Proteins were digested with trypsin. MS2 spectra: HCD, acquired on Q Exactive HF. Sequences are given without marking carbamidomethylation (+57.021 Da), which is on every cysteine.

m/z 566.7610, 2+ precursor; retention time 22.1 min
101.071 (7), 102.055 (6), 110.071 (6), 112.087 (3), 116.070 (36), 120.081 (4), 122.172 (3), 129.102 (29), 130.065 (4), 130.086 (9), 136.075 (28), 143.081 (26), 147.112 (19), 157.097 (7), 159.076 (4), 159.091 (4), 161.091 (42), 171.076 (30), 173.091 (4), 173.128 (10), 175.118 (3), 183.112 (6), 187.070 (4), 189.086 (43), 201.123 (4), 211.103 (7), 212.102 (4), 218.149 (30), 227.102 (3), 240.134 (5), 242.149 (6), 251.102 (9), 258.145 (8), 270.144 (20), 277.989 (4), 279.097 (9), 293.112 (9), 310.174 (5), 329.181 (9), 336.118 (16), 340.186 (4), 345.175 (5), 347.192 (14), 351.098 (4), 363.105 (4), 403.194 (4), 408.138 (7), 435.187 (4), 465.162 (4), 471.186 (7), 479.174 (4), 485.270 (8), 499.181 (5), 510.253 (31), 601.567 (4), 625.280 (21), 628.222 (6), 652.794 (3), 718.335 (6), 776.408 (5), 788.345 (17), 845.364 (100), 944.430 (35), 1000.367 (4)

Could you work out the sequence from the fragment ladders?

Precursor at m/z 566.7610 and 2+, hence neutral mass 1131.507 Da.

y ladder from the C-terminus, baseline water + proton = 19.018:
y1 147.112: +128.094 = K
y2 218.149: +71.037 = A
y3 347.192: +129.043 = E
y4 510.253: +163.061 = Y
y5 625.280: +115.027 = D
y6 788.345: +163.065 = Y
y7 845.364: +57.019 = G
y8 944.430: +99.066 = V
Remaining mass between the last y ion and MH+: 188.08 = a gap that could be S + T

Reading the b ions from the N-terminus, with a proton (1.007) as the start:
b2 189.086: +188.079 = a gap that could be G + M, or S + T
b(n) 345.175: +156.089 = a gap that could be R, or G + V

Putting the steps together: <gap 188.079>VGYDYEAK. This is not a full sequence.

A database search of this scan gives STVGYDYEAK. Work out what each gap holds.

- ST: calculated 188.080, observed 188.079
Whole peptide: calculated 1131.508 Da, measured 1131.507.

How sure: confident
Peak annotations: 147.11: y1 +K, 218.15: y2 +A, 347.19: y3 +E, 510.25: y4 +Y, 625.28: y5 +D, 788.35: y6 +Y, 845.36: y7 +G, 944.43: y8 +V, 189.09: b2 +ST, 345.18: b4 +VG, 129.10: y1-18, 130.09: y1-17, 201.12: y2-17, 329.18: y3-18, 171.08: b2-18, 270.14: b3-18, 161.09: a2, 157.10: int(VG), 240.13: int(TVG-18), 251.10: int(YD-28), 258.15: int(TVG), 279.10: int(YD), 293.11: int(YE), 336.12: int(GYD), 408.14: int(DYE), 435.19: int(VGYD), 479.17: int(DYEA), 499.18: int(GYDY), 102.06: Imm-E, 136.08: Imm-Y